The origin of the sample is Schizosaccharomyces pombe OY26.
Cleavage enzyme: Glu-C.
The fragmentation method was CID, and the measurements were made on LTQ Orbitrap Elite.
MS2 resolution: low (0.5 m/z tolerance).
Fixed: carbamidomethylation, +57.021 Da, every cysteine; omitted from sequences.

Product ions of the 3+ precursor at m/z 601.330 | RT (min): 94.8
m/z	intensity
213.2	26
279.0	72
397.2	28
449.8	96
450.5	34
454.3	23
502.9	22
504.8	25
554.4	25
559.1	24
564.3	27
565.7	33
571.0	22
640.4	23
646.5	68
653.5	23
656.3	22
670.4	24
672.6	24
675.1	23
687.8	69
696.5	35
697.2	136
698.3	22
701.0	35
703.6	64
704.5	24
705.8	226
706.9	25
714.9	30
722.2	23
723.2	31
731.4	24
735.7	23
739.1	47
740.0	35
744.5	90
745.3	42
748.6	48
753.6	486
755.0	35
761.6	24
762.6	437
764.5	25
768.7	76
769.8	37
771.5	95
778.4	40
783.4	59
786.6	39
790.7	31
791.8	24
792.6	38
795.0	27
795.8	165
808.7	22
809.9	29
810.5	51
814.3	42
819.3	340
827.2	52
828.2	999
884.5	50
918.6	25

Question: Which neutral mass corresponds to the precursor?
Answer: The neutral mass is 1800.968 Da, from (m/z − 1.00728) × 3.

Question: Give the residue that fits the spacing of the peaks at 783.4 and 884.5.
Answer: A difference of 101.1 is observed; it matches threonine (T), residue mass 101.0.

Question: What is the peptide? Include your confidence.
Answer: {"VILAGGASNTPKLTSLME": "secure, 99%"}

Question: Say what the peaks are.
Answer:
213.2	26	b2
279.0	72	y2
397.2	28	b4
449.8	96	n/a
450.5	34	n/a
454.3	23	b5
502.9	22	n/a
504.8	25	n/a
554.4	25	n/a
559.1	24	n/a
564.3	27	n/a
565.7	33	n/a
571.0	22	n/a
640.4	23	n/a
646.5	68	n/a
653.5	23	n/a
656.3	22	n/a
670.4	24	n/a
672.6	24	n/a
675.1	23	n/a
687.8	69	n/a
696.5	35	n/a
697.2	136	b15-H2O 2+
698.3	22	n/a
701.0	35	n/a
703.6	64	n/a
704.5	24	n/a
705.8	226	b15 2+
706.9	25	n/a
714.9	30	n/a
722.2	23	n/a
723.2	31	n/a
731.4	24	n/a
735.7	23	n/a
739.1	47	n/a
740.0	35	n/a
744.5	90	n/a
745.3	42	n/a
748.6	48	n/a
753.6	486	b16-H2O 2+
755.0	35	n/a
761.6	24	n/a
762.6	437	b16 2+
764.5	25	n/a
768.7	76	n/a
769.8	37	n/a
771.5	95	n/a
778.4	40	n/a
783.4	59	b9
786.6	39	n/a
790.7	31	n/a
791.8	24	n/a
792.6	38	n/a
795.0	27	n/a
795.8	165	y16 2+
808.7	22	n/a
809.9	29	n/a
810.5	51	n/a
814.3	42	n/a
819.3	340	b17-H2O 2+
827.2	52	n/a
828.2	999	b17 2+
884.5	50	b10
918.6	25	y8

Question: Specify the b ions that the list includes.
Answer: b2, b4, b5, b9, b10, b15, b16 and b17.